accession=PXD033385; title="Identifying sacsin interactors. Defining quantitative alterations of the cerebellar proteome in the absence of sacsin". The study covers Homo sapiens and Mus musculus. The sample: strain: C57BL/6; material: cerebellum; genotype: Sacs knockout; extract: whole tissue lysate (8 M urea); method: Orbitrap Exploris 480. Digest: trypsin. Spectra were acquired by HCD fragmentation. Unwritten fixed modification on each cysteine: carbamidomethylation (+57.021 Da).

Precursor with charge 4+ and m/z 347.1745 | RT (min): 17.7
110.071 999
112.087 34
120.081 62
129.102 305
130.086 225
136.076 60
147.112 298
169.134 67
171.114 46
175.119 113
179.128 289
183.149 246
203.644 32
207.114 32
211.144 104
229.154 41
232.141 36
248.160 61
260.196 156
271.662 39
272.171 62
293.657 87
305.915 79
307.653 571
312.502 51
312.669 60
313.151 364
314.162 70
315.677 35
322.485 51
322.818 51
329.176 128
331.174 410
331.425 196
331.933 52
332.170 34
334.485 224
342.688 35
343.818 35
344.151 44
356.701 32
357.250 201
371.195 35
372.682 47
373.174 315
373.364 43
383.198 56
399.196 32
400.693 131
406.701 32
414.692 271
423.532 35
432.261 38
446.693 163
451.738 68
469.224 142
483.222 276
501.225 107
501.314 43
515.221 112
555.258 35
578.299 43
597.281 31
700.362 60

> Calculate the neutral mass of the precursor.
Take the m/z, subtract 1.00728, multiply what remains by 4, and you get 1384.669 Da.

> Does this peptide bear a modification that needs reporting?
Yes. Modification list: oxidation on M7.

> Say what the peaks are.
H immonium = 110.07, R-17 immonium = 112.09, y(1)-18 = 129.10, y(1)-17 = 130.09, y(1) = 147.11, y(3)^2 = 179.13, int. PL-28 = 183.15, int. PL = 211.14, y(2) = 260.20, b(5)^2 = 307.65, precursor-64^4 = 331.17, precursor-64^4 13C = 331.43, b(8)^3 = 343.82, b(8)^3 13C = 344.15, y(3) = 357.25, b(6)^2 = 373.17, b(7)^2 = 446.69, b(8)^2 = 515.22

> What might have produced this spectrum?
RRGEDMM[Oxidation]HPLK
Estimated confidence: 90%
Also possible: RRGEDM[Oxidation]MHPLK [5%]
Too few site-determining ions to place the modification firmly.

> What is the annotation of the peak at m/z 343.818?
m/z 343.818 is due to b(8)^3, that is, the first 8 residues (RRGEDMMH), charge 3+.